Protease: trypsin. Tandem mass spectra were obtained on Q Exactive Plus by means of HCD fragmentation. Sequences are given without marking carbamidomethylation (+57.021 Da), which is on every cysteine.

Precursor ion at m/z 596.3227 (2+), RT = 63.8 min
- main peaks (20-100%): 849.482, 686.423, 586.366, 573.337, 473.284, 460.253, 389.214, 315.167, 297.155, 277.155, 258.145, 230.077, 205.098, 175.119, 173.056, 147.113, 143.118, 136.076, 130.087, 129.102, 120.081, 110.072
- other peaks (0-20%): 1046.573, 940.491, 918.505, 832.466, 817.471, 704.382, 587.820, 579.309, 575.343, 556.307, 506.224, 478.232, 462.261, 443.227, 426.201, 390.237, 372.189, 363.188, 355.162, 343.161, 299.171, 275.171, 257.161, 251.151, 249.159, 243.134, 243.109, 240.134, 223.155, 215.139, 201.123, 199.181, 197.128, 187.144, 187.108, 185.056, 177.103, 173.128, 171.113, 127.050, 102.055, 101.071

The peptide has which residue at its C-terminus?
Lysine [K].

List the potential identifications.
N(deam)GGIYLLANQK [98%]

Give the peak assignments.
- immonium Q, 101.071
- y1-H2O, 129.102
- y1-NH3, 130.087
- immonium Y, 136.076
- int(GI-CO), 143.118
- y1, 147.113
- int(GI), 171.113
- b2, 173.056
- b3, 230.077
- int(NQ), 243.109
- int(IY-CO), 249.159
- y2-H2O, 257.161
- y2-NH3, 258.145
- y2, 275.171
- int(IY), 277.155
- int(LAN), 299.171
- a4, 315.167
- b4, 343.161
- y3-NH3, 372.189
- y3, 389.214
- int(IYL), 390.237
- y4-NH3, 443.227
- y4, 460.253
- a5, 478.232
- b5, 506.224
- y5-NH3, 556.307
- y5, 573.337
- y6, 686.423
- y7, 849.482